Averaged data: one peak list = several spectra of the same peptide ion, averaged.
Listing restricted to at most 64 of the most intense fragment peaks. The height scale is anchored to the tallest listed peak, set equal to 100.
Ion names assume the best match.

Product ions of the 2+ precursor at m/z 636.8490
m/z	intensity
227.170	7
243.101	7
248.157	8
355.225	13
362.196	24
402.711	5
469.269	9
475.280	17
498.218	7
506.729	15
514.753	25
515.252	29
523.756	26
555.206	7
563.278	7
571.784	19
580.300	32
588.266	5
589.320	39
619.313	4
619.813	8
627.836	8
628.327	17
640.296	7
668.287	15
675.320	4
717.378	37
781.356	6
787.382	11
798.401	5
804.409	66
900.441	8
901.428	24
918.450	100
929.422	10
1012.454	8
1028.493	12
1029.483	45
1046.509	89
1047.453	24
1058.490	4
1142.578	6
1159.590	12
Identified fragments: 248.157 (y2 +TK), 362.196 (y3 +N), 475.280 (y4 +L), 589.320 (y5 +N), 717.378 (y6 +Q), 804.409 (y7 +S), 402.711 (y7++), 918.450 (y8 +N), 1046.509 (y9 +Q), 523.756 (y9++), 1159.590 (y10 +L), 580.300 (y10++), 227.170 (b2 +IL), 355.225 (b3 +Q), 469.269 (b4 +N), 798.401 (b7 +SQN), 787.382 (y7-NH3), 900.441 (y8-H2O), 901.428 (y8-NH3), 1028.493 (y9-H2O), 1029.483 (y9-NH3), 514.753 (y9-H2O++), 515.252 (y9-NH3++), 1142.578 (y10-NH3), 571.784 (y10-NH3++), 627.836 (prec-H2O++), 628.327 (prec-NH3++), 243.101 (internal-QN)
Matches:
1. ILQNSQNLNTK: firm, 99%
Elemental formula: C53H93N17O19
Bonds covered: 9 of 10

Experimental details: Biological source: Zea mays. Frag. method: CID.